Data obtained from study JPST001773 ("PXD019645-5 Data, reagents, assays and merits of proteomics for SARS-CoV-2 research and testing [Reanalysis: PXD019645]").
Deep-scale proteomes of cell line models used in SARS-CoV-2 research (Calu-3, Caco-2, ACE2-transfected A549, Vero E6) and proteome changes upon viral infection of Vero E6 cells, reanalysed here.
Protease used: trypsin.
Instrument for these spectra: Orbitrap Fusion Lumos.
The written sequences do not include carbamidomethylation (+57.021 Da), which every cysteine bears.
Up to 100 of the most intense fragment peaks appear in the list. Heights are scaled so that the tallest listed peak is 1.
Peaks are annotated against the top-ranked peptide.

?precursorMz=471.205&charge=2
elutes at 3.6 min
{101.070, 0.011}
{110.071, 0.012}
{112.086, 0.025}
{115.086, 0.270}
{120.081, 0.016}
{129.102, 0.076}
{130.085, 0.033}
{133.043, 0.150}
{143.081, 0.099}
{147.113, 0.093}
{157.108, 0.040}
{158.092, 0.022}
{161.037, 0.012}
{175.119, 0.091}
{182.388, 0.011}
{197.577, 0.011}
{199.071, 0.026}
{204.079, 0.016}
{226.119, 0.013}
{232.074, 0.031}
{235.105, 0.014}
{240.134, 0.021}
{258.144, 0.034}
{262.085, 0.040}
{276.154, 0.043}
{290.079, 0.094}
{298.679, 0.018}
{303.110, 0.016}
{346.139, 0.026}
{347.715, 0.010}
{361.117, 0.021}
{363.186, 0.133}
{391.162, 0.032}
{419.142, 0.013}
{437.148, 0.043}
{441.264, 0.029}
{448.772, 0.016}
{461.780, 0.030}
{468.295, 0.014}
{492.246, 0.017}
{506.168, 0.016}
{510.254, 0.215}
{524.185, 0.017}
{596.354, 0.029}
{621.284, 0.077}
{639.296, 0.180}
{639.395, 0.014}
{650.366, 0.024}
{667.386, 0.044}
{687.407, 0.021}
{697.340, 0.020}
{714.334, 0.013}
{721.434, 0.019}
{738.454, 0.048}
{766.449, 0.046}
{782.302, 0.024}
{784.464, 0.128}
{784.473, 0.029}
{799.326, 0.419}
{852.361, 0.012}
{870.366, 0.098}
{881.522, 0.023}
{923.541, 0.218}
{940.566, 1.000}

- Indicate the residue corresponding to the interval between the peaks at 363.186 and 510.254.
  It works out to 147.068, which fits phenylalanine (F) (residue mass 147.068).

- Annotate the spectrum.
  799.33 [y6+], 115.09 [a2+], 510.25 [y4+], 639.30 [y5+], 133.04 [imm C(cam)], 363.19 [y3+], 143.08 [b2+], 870.37 [y7+], 290.08 [internal CE], 147.11 [y1+], 621.28 [y5-H2O+], 129.10 [y1-H2O+], 276.15 [y2+], 437.15 [internal CEF], 262.09 [internal CE-CO], 258.14 [y2-H2O+], 130.09 [y1-NH3+], 391.16 [y6-H2O++], 232.07 [internal AC], 782.30 [y6-NH3+], 361.12 [internal ACE], 492.25 [y4-H2O+], 303.11 [b3+], 120.08 [imm F], 204.08 [internal AC-CO], 852.36 [y7-H2O+]

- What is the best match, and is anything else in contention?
    AACEFSEK [99%]

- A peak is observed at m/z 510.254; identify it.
  The signal at m/z 510.254 is annotated y4+: the last 4 residues (FSEK), charge 1+.